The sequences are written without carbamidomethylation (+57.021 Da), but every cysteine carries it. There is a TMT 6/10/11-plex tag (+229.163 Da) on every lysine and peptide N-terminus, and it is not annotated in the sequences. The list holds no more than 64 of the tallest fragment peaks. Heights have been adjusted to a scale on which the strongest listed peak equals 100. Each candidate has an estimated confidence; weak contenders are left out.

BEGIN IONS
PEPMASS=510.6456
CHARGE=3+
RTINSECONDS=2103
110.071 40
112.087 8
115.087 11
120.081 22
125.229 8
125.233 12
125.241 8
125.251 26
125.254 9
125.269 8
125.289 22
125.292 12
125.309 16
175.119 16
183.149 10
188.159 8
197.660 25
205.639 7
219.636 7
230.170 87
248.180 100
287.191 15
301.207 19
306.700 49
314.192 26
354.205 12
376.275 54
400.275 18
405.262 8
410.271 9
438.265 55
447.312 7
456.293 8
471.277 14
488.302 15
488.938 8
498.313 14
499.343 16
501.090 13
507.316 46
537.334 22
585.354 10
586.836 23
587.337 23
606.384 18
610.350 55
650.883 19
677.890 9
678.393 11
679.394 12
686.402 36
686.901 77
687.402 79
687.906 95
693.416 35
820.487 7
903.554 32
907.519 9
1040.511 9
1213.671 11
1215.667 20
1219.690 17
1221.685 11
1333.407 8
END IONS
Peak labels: 376.275 [y1 +K]; 507.316 [y2 +M]; 606.384 [y3 +V]; 693.416 [y4 +S]; 903.554 [y6 +PL]; 287.191 [b1 +G]; 471.277 [b3 +PS]; 314.192 [b4²⁺ +R]; 610.350 [b4-NH3]; 354.205 [b5-NH3²⁺]; 820.487 [b6-NH3]; 907.519 [b7-NH3]; 112.087 [immonium R-NH3]; 230.170 [cleaved tag]
Possible sequences:
  GPSRPLSVMK 99%
Mods: only the fixed ones; Chemical formula: C62[13C]8H122N16[15N]2O17S; Precursor mass error: -1.0 ppm; Bonds covered: 7 of 9; Species: Gadus morhua; Neutral mass: 1528.915 Da

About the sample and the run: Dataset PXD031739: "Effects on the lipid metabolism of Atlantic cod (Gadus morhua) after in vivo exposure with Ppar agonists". The biological material was derived from Gadus morhua. Conditions of this sample: material: liver. Protease: trypsin. Acquisition: HCD on Q Exactive.